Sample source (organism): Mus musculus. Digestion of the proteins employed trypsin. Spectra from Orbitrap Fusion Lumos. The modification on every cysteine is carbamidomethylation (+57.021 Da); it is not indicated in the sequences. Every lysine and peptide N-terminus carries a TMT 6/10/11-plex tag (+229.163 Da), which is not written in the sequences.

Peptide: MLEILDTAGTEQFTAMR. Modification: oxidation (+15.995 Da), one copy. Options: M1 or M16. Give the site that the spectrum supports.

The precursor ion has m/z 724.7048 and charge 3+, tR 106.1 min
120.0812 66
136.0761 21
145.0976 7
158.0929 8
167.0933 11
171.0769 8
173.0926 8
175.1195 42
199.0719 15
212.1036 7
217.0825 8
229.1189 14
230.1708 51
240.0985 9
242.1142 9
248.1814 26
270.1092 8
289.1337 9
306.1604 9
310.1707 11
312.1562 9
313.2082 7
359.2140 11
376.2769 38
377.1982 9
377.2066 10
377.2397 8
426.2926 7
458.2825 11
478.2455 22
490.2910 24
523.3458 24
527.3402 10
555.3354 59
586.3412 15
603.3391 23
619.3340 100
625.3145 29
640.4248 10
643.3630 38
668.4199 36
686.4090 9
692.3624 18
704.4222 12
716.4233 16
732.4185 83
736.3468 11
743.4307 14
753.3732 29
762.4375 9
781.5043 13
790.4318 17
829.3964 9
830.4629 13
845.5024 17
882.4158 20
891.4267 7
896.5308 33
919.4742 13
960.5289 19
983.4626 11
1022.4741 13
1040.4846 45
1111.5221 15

Modified at M1: M[Oxidation]LEILDTAGTEQFTAMR. On the basis of b3 at 619.3340, b4 at 732.4185 and y9 at 1040.4846, the site that fits is M1, not M16.

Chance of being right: 0.99
Annotation: 120.0812 [imm. F], 145.0976 [int. TA-CO], 158.0929 [y1-NH3], 173.0926 [int. TA], 175.1195 [y1], 199.0719 [int. DT-H2O], 217.0825 [int. DT], 229.1189 [int. LD], 230.1708 [whole tag], 289.1337 [y2-NH3], 306.1604 [y2], 377.1982 [y3], 377.2066 [b1], 426.2926 [b2-CH4SO], 478.2455 [y4], 490.2910 [b2], 555.3354 [b3-CH4SO], 619.3340 [b3], 625.3145 [y5], 668.4199 [b4-CH4SO], 704.4222 [a4], 732.4185 [b4], 736.3468 [y6-NH3], 753.3732 [y6], 781.5043 [b5-CH4SO], 845.5024 [b5], 882.4158 [y7], 896.5308 [b6-CH4SO], 960.5289 [b6], 983.4626 [y8], 1022.4741 [y9-H2O], 1040.4846 [y9], 1111.5221 [y10]